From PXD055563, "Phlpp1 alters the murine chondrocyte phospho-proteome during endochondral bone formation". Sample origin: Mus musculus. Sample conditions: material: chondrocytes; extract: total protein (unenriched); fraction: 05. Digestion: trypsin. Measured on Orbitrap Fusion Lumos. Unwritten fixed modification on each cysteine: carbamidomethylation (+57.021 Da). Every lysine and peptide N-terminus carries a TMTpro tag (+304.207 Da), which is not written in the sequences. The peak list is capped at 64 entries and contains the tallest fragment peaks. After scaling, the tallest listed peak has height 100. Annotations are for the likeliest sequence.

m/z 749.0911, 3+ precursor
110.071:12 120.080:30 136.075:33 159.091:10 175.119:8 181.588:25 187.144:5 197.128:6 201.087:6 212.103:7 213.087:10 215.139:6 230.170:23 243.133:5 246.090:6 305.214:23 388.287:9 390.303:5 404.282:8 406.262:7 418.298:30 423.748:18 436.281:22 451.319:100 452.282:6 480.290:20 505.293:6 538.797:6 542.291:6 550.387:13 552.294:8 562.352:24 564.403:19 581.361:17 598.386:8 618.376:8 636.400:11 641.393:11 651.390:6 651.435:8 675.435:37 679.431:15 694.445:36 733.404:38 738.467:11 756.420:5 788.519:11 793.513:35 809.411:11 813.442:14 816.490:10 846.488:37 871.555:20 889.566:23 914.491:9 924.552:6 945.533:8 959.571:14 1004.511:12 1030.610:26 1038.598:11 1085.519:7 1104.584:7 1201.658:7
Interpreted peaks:
110.071,immonium H
136.075,immonium Y
305.214,intact tag
390.303,a1
418.298,b1
451.319,y1
564.403,y2
581.361,b2
679.431,y3
694.445,b3
793.513,b4
816.490,y4
914.491,y12^2+
924.552,b5
945.533,y5
1038.598,b6
1201.658,b7
Plausible peptides:
  IYIVMNYVEHDLK, probability 0.99
Modified residues: only the fixed ones | Chemical formula: C92[13C]14H167N19[15N]4O27S | Intensity explained: 37% | Bond coverage: 12 of 12 | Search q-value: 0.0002 | From protein: Cyclin-dependent kinase 11B (Cdk11b, P24788) | Observed mass: 2244.251 Da | Residues whose order the peaks leave open: none